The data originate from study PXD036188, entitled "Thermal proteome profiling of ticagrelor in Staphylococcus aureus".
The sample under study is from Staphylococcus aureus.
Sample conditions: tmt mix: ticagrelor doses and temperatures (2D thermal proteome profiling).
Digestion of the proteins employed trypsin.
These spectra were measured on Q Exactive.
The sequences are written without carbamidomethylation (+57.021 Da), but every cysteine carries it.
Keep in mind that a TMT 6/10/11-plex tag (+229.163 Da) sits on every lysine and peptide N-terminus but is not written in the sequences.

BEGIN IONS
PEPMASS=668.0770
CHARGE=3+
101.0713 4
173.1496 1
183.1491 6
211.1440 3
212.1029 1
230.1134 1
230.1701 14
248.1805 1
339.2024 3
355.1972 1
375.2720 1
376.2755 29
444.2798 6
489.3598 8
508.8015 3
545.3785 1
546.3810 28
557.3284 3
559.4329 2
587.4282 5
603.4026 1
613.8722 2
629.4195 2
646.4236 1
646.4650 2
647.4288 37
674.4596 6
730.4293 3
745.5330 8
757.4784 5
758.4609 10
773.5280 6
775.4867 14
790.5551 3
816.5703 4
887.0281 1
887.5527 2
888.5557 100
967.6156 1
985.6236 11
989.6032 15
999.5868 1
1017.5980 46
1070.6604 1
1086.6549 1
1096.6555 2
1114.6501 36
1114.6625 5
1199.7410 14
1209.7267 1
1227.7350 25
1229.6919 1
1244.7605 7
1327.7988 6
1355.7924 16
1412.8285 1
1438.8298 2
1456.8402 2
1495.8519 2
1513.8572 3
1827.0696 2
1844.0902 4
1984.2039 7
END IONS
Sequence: KSVDEPLQTGIK (prob. 99%)
Elemental formula: C81[13C]12H159N18[15N]3O26 | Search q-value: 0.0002 | Protein's organism: Staphylococcus aureus | Observed mass: 2001.209 Da | Residues whose order the peaks leave open: none
Fragment matches: y1 376.28, y2 489.36, y3 546.38, y4 647.43, y5 775.49, y7 985.62, y8 1114.66, y9 1229.69, b1 587.43, b2 674.46, b3 773.53, b4 888.56, b5 1017.60, b6 1114.65, b7 1227.74, b8 1355.79, b9 1456.84, b10 1513.86, y4-H2O 629.42, y5-H2O 757.48, y5-NH3 758.46, y7-H2O 967.62, b5-H2O 999.59, b7-H2O 1209.73, b9-H2O 1438.83, b10-H2O 1495.85, a1 559.43, a2 646.47, a3 745.53, a5 989.60, a6 1086.65, a7 1199.74, a8 1327.80, int. PL-CO 183.15, int. PL 211.14, int. QT-H2O 212.10, int. QT 230.11, int. PLQ 339.20, imm Q 101.07, intact tag 230.17